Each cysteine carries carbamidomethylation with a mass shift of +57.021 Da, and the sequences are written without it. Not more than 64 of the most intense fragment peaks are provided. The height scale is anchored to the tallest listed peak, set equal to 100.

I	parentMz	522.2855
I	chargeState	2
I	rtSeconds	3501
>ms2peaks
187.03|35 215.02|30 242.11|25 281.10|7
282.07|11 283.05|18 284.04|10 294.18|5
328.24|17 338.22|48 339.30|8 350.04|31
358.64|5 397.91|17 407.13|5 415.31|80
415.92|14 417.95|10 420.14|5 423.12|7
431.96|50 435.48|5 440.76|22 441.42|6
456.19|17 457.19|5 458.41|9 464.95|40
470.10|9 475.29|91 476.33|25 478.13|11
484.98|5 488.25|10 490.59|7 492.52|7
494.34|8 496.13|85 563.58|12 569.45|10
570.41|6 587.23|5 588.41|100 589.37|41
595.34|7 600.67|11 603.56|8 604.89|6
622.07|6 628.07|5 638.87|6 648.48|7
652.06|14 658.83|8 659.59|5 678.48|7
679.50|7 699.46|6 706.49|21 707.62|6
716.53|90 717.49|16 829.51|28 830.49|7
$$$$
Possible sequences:
1) DVLQIHRY, 99%
Modifications: none
Chemical formula: C47H74N14O13
Share of listed intensity explained: 61%
Bonds covered: 7 of 7
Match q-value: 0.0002
Residues whose order the peaks leave open: none
Matched peaks: 588.41 is y4, 475.29 is y3, 716.53 is y5, 415.31 is y6²⁺, 431.96 is b7²⁺, 338.22 is y2, 589.37 is y4+i, 464.95 is y7²⁺, 187.03 is a2, 215.02 is b2, 829.51 is y6, 476.33 is y3+i, 706.49 is b6, 456.19 is b4, 328.24 is b3, 717.49 is y5+i, 569.45 is b5, 830.49 is y6+i, 678.48 is a6, 707.62 is b6+i, 699.46 is y5-NH3

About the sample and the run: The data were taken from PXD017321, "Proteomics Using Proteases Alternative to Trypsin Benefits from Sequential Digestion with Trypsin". The analysed material came from Schizosaccharomyces pombe OY26. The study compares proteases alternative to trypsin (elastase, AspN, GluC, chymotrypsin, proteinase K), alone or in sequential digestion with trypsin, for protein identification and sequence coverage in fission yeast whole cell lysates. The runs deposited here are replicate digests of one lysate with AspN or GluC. Recorded for this sample: strain: oy26; material: whole cell lysate; extract: in-gel digest with AspN. For digestion, Asp-N was used. The spectra come from LTQ Orbitrap Elite, and fragmentation was by CID. Fragment tolerance: 0.5 m/z.